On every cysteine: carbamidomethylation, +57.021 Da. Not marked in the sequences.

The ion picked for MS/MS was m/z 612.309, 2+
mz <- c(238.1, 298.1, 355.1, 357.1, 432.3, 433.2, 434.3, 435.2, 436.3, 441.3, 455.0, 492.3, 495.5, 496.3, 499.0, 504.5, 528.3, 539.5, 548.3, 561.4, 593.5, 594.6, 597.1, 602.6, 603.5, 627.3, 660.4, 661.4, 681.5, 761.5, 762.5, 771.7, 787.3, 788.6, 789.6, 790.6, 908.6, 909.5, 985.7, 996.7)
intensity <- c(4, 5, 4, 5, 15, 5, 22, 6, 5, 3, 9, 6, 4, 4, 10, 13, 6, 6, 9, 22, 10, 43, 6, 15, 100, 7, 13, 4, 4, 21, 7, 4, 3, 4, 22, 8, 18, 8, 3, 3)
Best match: ESVFTVEGGHR[Label:13C(6)] (0.99)
Matched intensity: 53%; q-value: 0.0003; Protein: Prohibitin-2 (PHB2, Q99623); Location: 38-48; Organism: Homo sapiens; Observed mass: 1222.603 Da; Residues the ladder does not order: G8-R11
Ions assigned: 298.1 -> b3-H2O, 432.3 -> y4, 433.2 -> y4 isotope, 455.0 -> y8(2+), 504.5 -> y9(2+), 548.3 -> y10(2+), 561.4 -> y5, 603.5 -> parent-H2O(2+), 660.4 -> y6, 661.4 -> y6 isotope, 761.5 -> y7, 762.5 -> y7 isotope, 908.6 -> y8, 909.5 -> y8 isotope

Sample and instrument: Derived from Homo sapiens. The sample: strain: Flp-In T-REx 293; material: cells; time: 3 h induction. The peptides result from digestion with trypsin. Data were collected on LTQ Orbitrap Elite. Fragment masses are of low resolution, good to about 0.5 m/z.